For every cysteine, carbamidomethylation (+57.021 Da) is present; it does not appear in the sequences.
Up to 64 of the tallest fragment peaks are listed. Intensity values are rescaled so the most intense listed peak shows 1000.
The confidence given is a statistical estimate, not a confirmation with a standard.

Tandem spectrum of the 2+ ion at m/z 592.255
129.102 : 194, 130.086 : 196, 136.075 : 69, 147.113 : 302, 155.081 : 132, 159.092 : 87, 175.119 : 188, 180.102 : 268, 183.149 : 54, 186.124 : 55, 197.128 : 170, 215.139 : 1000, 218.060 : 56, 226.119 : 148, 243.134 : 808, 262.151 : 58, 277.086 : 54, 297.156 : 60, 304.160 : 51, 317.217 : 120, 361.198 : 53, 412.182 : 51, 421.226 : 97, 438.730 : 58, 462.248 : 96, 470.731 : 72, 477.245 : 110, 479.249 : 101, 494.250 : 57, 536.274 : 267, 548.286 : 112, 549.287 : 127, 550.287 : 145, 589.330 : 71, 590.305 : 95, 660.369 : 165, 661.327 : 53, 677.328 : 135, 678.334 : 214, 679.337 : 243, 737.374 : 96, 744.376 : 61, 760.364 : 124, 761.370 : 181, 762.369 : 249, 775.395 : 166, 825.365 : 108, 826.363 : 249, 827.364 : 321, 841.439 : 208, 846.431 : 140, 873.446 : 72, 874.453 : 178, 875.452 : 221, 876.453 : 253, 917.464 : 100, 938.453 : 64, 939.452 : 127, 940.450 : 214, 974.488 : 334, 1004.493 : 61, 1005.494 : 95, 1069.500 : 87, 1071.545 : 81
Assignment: ESDDFQTWR
Assignment confidence: probable, 90%
PTMs: none
Chemical formula: C51H70N14O19
Theoretical neutral mass: 1182.4942 Da
Neutral mass: 1182.495 Da
Peak identities: Imm-W 159.09 | y1 175.12 | y2 361.20 | y3 462.25 | y4 590.31 | y5 737.37
Probable co-eluting peptide: IPGAADAATLER, charge 2, m/z 592.82; its peaks: y2 304.16 | y5 589.33 | y6 660.37 | y7 775.40 | y8 846.43 | y9 917.46 | y10 974.49 | y11 1071.55

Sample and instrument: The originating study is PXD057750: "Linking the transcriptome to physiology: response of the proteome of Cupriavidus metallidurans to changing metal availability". The sample is from Cupriavidus metallidurans CH34. Recorded for this sample: medium: Tris-buffered mineral salt medium with sodium gluconate. Protease: trypsin. MS instrument: Orbitrap Exploris 480 | fragmentation: HCD.